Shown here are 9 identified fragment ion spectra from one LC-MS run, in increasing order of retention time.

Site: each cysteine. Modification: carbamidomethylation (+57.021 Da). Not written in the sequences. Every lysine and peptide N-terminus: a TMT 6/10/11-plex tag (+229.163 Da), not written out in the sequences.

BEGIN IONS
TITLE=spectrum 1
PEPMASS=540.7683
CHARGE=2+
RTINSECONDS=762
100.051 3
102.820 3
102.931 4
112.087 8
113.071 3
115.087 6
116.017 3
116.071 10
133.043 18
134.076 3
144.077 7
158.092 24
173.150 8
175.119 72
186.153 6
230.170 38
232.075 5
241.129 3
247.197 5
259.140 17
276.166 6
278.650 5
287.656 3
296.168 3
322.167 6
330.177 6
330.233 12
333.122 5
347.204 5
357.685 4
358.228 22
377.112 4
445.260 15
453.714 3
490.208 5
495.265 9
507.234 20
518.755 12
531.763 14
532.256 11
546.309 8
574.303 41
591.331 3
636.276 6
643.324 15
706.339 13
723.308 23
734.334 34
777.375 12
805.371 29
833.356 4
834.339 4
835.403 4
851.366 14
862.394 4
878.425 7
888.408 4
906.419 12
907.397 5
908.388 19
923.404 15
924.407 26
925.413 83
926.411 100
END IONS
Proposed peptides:
- QSECATR (near certain, 99%)
Calculated mass: 1079.5232 Da
Matched intensity: 55%
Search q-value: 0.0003
Precursor neutral mass: 1079.522 Da
Order not fixed by the main ion series: none
Peak labels: 175.119: y1, 276.166: y2, 347.204: y3, 507.234: y4, 636.276: y5, 723.308: y6, 358.228: b1, 445.260: b2, 574.303: b3, 734.334: b4, 805.371: b5, 906.419: b6, 158.092: y1-NH3, 259.140: y2-NH3, 330.177: y3-NH3, 490.208: y4-NH3, 888.408: b6-H2O, 330.233: a1, 546.309: a3, 706.339: a4, 777.375: a5, 878.425: a6, 531.763: precursor-H2O++, 532.256: precursor-NH3++, 232.075: internal CA, 333.122: internal CAT, 377.112: internal SEC, 112.087: R-NH3 immonium, 133.043: C(cam) immonium, 230.170: whole tag

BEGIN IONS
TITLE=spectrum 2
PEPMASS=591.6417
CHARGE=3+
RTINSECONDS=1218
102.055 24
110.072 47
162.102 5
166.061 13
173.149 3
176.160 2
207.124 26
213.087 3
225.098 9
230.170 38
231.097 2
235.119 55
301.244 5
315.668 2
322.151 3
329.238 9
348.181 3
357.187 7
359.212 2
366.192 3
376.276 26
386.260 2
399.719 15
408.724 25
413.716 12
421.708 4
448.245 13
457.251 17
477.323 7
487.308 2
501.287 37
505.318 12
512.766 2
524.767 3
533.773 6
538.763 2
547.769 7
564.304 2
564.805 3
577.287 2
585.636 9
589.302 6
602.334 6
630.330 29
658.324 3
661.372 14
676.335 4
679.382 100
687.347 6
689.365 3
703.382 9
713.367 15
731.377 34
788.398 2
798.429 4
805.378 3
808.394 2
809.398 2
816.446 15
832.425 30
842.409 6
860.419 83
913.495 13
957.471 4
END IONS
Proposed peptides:
- VGDETEPHSSEK (near certain, 99%)
Calculated mass: 1771.8994 Da
Matched intensity: 87%
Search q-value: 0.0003
Precursor neutral mass: 1771.903 Da
Order not fixed by the main ion series: none
Peak labels: 376.276: y1, 505.318: y2, 679.382: y4, 816.446: y5, 408.724: y5++, 913.495: y6, 457.251: y6++, 329.238: b1, 386.260: b2, 501.287: b3, 630.330: b4, 731.377: b5, 860.419: b6, 957.471: b7, 547.769: b8++, 487.308: y2-H2O, 661.372: y4-H2O, 798.429: y5-H2O, 399.719: y5-H2O++, 448.245: y6-H2O++, 512.766: y7-H2O++, 713.367: b5-H2O, 842.409: b6-H2O, 538.763: b8-H2O++, 301.244: a1, 602.334: a4, 703.382: a5, 832.425: a6, 585.636: precursor-H2O+++, 207.124: internal PH-CO, 213.087: internal ET-H2O, 225.098: internal HS, 231.097: internal ET, 235.119: internal PH, 322.151: internal PHS, 102.055: E immonium, 110.072: H immonium, 230.170: whole tag

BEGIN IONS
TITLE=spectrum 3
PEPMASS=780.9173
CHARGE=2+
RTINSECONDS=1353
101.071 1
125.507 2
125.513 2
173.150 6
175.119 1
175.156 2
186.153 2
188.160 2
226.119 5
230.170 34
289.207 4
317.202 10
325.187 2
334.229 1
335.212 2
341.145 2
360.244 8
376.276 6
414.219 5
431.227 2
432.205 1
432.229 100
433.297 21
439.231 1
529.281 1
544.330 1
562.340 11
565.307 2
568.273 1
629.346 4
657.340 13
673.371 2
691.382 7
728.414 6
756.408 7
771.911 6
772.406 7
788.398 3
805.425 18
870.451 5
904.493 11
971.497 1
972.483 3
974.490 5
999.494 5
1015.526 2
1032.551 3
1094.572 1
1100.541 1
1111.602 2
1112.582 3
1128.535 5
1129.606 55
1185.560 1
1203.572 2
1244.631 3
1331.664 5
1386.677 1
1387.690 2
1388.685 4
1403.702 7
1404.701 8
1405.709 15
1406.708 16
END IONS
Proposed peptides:
- SDPQVNEEGK (near certain, 99%)
Calculated mass: 1559.8197 Da
Matched intensity: 79%
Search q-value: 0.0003
Precursor neutral mass: 1559.820 Da
Order not fixed by the main ion series: none
Peak labels: 376.276: y1, 433.297: y2, 562.340: y3, 691.382: y4, 805.425: y5, 904.493: y6, 1032.551: y7, 1129.606: y8, 565.307: y8++, 1244.631: y9, 317.202: b1, 432.229: b2, 529.281: b3, 657.340: b4, 756.408: b5, 870.451: b6, 999.494: b7, 1128.535: b8, 1185.560: b9, 544.330: y3-H2O, 673.371: y4-H2O, 788.398: y5-NH3, 1015.526: y7-NH3, 1111.602: y8-H2O, 1112.582: y8-NH3, 414.219: b2-H2O, 289.207: a1, 629.346: a4, 728.414: a5, 971.497: a7, 1100.541: a8, 771.911: precursor-H2O++, 772.406: precursor-NH3++, 226.119: internal PQ, 325.187: internal PQV, 341.145: internal DPQ, 439.231: internal PQVN, 568.273: internal PQVNE, 101.071: Q immonium, 230.170: whole tag

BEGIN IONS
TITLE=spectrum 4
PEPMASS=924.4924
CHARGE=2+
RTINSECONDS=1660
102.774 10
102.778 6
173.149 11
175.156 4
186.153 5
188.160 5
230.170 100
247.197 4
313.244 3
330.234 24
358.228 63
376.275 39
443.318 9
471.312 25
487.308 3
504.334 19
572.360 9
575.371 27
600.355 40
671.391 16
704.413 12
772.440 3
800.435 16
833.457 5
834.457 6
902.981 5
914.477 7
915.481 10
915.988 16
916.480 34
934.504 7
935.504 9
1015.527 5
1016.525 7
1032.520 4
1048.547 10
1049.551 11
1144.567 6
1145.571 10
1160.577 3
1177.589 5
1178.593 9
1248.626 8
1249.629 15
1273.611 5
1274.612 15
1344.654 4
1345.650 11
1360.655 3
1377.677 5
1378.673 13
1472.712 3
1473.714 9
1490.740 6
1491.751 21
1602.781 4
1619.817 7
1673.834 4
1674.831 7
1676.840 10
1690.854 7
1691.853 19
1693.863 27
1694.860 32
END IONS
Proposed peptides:
- QLEAENTEEAQK (near certain, 99%)
Calculated mass: 1846.9678 Da
Matched intensity: 61%
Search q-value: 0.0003
Precursor neutral mass: 1846.970 Da
Order not fixed by the main ion series: none
Peak labels: 376.275: y1, 504.334: y2, 575.371: y3, 704.413: y4, 833.457: y5, 934.504: y6, 1048.547: y7, 1177.589: y8, 1248.626: y9, 1377.677: y10, 1490.740: y11, 358.228: b1, 471.312: b2, 600.355: b3, 671.391: b4, 800.435: b5, 914.477: b6, 1015.527: b7, 1144.567: b8, 1273.611: b9, 1344.654: b10, 1472.712: b11, 487.308: y2-NH3, 1473.714: y11-NH3, 330.234: a1, 443.318: a2, 572.360: a3, 772.440: a5, 915.481: precursor-H2O++, 230.170: whole tag, 915.988: precursor-H2O++ isotope, 1049.551: y7 isotope

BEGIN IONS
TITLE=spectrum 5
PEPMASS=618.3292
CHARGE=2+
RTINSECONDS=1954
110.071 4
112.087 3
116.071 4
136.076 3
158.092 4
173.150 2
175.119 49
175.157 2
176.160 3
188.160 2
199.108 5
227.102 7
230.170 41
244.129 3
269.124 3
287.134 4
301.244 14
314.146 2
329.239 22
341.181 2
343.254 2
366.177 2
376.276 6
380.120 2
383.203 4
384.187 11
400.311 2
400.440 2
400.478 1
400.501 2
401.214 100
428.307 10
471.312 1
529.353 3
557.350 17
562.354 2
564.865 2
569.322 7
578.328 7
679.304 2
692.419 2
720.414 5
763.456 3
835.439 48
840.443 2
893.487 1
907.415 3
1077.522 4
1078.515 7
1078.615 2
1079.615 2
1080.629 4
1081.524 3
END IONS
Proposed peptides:
- VVEYDPER (near certain, 99%)
Calculated mass: 1234.6397 Da
Matched intensity: 80%
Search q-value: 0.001
Precursor neutral mass: 1234.644 Da
Order not fixed by the main ion series: P6-E7
Peak labels: 175.119: y1, 401.214: y3, 679.304: y5, 907.415: y7, 329.239: b1, 428.307: b2, 557.350: b3, 720.414: b4, 835.439: b5, 158.092: y1-NH3, 287.134: y2-NH3, 383.203: y3-H2O, 384.187: y3-NH3, 301.244: a1, 400.311: a2, 529.353: a3, 692.419: a4, 199.108: internal PE-CO, 227.102: internal PE, 112.087: R-NH3 immonium, 136.076: Y immonium, 230.170: whole tag

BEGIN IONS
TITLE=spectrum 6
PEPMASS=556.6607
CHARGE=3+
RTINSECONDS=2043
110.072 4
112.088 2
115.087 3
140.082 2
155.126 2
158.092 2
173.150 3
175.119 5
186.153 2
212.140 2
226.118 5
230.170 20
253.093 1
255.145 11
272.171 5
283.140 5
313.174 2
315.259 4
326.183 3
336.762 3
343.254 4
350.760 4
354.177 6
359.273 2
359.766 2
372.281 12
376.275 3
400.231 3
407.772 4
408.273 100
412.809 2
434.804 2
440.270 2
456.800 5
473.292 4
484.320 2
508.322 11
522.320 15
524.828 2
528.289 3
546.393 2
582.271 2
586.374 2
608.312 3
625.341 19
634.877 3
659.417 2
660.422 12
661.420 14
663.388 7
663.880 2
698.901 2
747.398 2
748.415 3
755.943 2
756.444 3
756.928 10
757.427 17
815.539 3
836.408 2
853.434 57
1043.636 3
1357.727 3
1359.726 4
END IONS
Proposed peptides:
- IKDPMPQGAPR (near certain, 99%)
Calculated mass: 1666.9594 Da
Matched intensity: 69%
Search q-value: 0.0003
Precursor neutral mass: 1666.960 Da
Order not fixed by the main ion series: none
Peak labels: 175.119: y1, 272.171: y2, 400.231: y4, 528.289: y5, 625.341: y6, 313.174: y6++, 853.434: y8, 343.254: b1, 350.760: b2++, 815.539: b3, 408.273: b3++, 456.800: b4++, 1043.636: b5, 522.320: b5++, 634.877: b7++, 663.388: b8++, 698.901: b9++, 158.092: y1-NH3, 255.145: y2-NH3, 326.183: y3-NH3, 608.312: y6-NH3, 836.408: y8-NH3, 315.259: a1, 226.118: internal PQ, 283.140: internal PQG, 354.177: internal PQGA, 473.292: internal KD, 582.271: internal PMPQGA, 112.088: R-NH3 immonium, 230.170: whole tag

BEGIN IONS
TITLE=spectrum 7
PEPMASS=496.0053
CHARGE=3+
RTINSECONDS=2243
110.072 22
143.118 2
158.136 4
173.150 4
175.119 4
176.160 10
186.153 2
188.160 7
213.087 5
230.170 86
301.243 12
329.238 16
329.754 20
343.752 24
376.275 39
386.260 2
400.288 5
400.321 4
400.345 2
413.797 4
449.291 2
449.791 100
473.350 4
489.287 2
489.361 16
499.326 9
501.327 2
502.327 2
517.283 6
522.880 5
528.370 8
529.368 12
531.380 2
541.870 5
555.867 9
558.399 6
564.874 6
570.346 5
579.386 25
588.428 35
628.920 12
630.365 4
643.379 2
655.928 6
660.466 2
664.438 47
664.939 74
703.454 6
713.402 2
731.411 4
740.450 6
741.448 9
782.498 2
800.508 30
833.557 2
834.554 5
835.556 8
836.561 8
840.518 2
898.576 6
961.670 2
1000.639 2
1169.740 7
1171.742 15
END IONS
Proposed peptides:
- VKPDVIK (near certain, 99%)
Calculated mass: 1484.9899 Da
Matched intensity: 53%
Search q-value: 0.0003
Precursor neutral mass: 1484.994 Da
Order not fixed by the main ion series: none
Peak labels: 376.275: y1, 489.361: y2, 588.428: y3, 703.454: y4, 800.508: y5, 579.386: y6++, 329.238: b1, 343.752: b2++, 898.576: b4, 449.791: b4++, 499.326: b5++, 555.867: b6++, 782.498: y5-H2O, 301.243: a1, 213.087: internal PD, 570.346: internal KPD, 230.170: whole tag

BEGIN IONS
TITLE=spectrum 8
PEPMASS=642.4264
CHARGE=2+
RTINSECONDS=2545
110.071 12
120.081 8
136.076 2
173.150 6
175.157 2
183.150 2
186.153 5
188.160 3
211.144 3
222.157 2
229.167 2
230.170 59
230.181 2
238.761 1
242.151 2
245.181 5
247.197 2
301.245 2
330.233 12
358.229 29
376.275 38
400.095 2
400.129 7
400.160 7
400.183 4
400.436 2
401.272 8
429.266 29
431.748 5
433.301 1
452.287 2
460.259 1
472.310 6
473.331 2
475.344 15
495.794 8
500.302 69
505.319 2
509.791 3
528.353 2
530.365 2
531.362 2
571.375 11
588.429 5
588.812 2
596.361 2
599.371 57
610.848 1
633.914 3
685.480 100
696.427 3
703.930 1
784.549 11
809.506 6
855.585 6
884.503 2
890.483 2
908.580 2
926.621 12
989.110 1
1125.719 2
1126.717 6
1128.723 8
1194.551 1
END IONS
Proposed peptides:
- QAAVPLVK (near certain, 99%)
Calculated mass: 1282.8379 Da
Matched intensity: 78%
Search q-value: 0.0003
Precursor neutral mass: 1282.838 Da
Order not fixed by the main ion series: none
Peak labels: 376.275: y1, 475.344: y2, 588.429: y3, 685.480: y4, 784.549: y5, 855.585: y6, 926.621: y7, 358.229: b1, 429.266: b2, 500.302: b3, 599.371: b4, 696.427: b5, 809.506: b6, 908.580: b7, 330.233: a1, 401.272: a2, 472.310: a3, 571.375: a4, 633.914: precursor-NH3++, 183.150: internal PL-CO, 211.144: internal PL, 242.151: internal AAV, 230.170: whole tag

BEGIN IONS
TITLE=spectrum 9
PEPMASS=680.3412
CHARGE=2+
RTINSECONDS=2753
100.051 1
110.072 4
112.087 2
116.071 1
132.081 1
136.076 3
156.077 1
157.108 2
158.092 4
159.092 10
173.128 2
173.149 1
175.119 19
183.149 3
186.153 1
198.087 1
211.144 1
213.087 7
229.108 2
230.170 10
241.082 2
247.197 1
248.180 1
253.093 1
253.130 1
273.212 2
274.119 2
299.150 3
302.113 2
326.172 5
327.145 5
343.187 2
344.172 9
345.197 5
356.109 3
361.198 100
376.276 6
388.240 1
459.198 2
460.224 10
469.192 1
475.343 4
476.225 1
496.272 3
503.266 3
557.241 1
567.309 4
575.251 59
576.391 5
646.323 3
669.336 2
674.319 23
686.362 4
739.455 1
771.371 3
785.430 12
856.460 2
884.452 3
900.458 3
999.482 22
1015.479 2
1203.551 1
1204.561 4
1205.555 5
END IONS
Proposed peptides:
- DDDVPLDWR (near certain, 99%)
Calculated mass: 1358.6669 Da
Matched intensity: 80%
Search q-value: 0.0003
Precursor neutral mass: 1358.668 Da
Order not fixed by the main ion series: none
Peak labels: 175.119: y1, 361.198: y2, 476.225: y3, 686.362: y5, 785.430: y6, 900.458: y7, 1015.479: y8, 345.197: b1, 460.224: b2, 575.251: b3, 674.319: b4, 771.371: b5, 884.452: b6, 999.482: b7, 157.108: y1-H2O, 158.092: y1-NH3, 343.187: y2-H2O, 344.172: y2-NH3, 459.198: y3-NH3, 669.336: y5-NH3, 557.241: b3-H2O, 646.323: a4, 856.460: a6, 183.149: internal PL-CO, 211.144: internal PL, 274.119: internal DW-CO, 302.113: internal DW, 326.172: internal PLD, 112.087: R-NH3 immonium, 159.092: W immonium, 230.170: whole tag

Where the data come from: Sample origin: Rattus norvegicus. Thermal proteome profiling is applied to tissues from animals dosed with the histone deacetylase inhibitor panobinostat, and to whole blood, to map proteome-wide thermal stability and organ-specific target and off-target engagement. Samples heated across a temperature range are multiplexed with TMT10 labels, so each run holds several temperature points. The proteins were cleaved with trypsin. Precursors were fragmented using HCD; instrument: Q Exactive.